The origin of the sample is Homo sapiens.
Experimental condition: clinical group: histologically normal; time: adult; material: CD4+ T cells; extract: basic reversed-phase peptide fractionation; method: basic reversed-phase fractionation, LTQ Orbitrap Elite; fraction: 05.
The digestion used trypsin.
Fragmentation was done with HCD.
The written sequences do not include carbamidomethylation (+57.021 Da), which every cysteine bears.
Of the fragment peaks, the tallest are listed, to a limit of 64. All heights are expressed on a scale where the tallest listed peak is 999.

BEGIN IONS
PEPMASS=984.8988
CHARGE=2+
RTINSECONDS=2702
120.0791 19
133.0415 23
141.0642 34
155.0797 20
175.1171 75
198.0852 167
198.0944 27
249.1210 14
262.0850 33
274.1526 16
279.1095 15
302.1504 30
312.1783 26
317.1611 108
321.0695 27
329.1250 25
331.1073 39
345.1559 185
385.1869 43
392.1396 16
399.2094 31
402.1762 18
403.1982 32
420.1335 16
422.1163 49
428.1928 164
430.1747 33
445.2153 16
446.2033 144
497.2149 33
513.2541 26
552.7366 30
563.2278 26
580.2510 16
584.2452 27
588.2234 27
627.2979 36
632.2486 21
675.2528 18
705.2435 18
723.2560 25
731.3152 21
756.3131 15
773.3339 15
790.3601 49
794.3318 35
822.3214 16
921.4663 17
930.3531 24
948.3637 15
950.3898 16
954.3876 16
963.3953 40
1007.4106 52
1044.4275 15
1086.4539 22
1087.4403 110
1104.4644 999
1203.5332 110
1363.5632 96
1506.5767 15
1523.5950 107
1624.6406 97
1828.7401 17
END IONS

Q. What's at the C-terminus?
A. Arginine, written R.

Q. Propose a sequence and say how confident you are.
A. [+43.0058]-PGFTCCVPGCYNNSHR (very strong, 99%)

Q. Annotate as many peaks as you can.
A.
mz,ion
120.08,imm. F
133.04,imm. C(cam)
141.06,b1
155.08,internal PG
175.12,y1
198.09,b2
262.09,internal TC
312.18,y2
317.16,a3
321.07,internal CC
345.16,b3
399.21,y3
422.12,internal TCC
428.19,b4-H2O
446.20,b4
513.25,y4
552.74,y9++
588.22,b5-H2O
627.30,y5
773.33,y6-NH3
790.36,y6
950.39,y7
1007.41,y8
1086.45,y9-H2O
1087.44,y9-NH3
1104.46,y9
1203.53,y10
1363.56,y11
1506.58,y12-NH3
1523.60,y12
1624.64,y13
1828.74,y15

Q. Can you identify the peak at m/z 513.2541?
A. What appears at m/z 513.2541 is y4, namely the last 4 residues (NSHR), charge 1+.

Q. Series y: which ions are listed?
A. y1, y2, y3, y4, y5, y6, y7, y8, y9, y10, y11, y12, y13 and y15.

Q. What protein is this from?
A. THAP domain-containing protein 11 (THAP11, Q96EK4), residues 2 to 17.